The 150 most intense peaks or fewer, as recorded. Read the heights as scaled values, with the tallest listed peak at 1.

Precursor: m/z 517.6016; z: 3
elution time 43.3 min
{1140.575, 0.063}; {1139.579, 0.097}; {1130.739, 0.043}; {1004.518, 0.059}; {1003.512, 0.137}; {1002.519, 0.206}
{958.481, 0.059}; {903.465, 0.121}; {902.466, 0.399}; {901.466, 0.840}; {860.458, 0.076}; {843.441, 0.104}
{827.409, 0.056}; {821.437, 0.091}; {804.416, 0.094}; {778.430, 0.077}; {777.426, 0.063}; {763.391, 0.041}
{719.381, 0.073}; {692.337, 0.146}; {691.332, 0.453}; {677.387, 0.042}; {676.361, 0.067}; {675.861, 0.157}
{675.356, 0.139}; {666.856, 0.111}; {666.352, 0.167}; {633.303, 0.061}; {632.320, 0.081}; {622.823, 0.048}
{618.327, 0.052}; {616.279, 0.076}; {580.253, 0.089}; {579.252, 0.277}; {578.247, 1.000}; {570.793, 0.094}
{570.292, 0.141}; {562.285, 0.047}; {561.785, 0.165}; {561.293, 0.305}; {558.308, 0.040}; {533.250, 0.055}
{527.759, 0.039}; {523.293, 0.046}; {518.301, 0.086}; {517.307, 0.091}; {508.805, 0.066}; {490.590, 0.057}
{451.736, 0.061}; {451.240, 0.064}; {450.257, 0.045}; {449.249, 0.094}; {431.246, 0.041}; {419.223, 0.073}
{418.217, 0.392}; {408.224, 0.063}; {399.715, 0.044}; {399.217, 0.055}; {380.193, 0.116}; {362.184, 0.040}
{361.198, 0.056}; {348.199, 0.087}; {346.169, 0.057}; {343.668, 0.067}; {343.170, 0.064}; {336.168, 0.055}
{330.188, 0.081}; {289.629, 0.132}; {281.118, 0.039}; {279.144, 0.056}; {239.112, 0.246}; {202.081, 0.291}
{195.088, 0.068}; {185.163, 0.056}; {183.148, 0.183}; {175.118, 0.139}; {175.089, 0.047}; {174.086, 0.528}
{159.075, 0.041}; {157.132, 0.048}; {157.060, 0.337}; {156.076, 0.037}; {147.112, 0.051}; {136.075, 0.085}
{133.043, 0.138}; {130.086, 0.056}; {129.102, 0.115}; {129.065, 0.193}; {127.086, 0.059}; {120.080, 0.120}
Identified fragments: y1 = 175.118, y2 = 361.198, y3 = 418.217, y4 = 578.247, y4(2+) = 289.629, y5 = 691.332, y5(2+) = 346.169, y6 = 804.416, y7 = 901.466, y7(2+) = 451.240, y8 = 1002.519, y9 = 1139.579, y9(2+) = 570.292, y11(2+) = 675.356, b2 = 202.081, b8 = 860.458, y4-17(2+) = 281.118, y11-18(2+) = 666.352, b6-17 = 633.303, b8-17 = 843.441, a2 = 174.086, int. HT = 239.112, int. HTP = 336.168, int. PIH = 348.199, int. PIHT = 449.249, imm C(cam) = 133.043, a2 isotope = 175.089, y3 isotope = 419.223, y9(2+) isotope = 570.793, y4 isotope = 579.252, y4 2nd isotope = 580.253, y11-18(2+) isotope = 666.856, y11(2+) isotope = 675.861, y11(2+) 2nd isotope = 676.361, y5 isotope = 692.337, y7 isotope = 902.466, y7 2nd isotope = 903.465, y9 isotope = 1140.575
Best hit: NSPIHTPLLC(cam)GWR
ID confidence: 99%
Molecular formula: C69H107N21O18S | Theoretical neutral mass: 1549.7824 Da | Explained intensity: 64% | Backbone bonds with an ion: 10 of 12 | Source protein: Histone-lysine N-methyltransferase met-2 (met-2, P34544) | Residues whose order the peaks leave open: N1-S2, P3-I4

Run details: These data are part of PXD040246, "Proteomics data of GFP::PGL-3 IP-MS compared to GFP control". The sample under study is from Caenorhabditis elegans. Sample details: material: embryos; treatment: heat stress (26 °C); extract: GFP-Trap immunoprecipitation. Digestion: trypsin. Mass spectrometer: Orbitrap Exploris 480. Fragmentation method: HCD.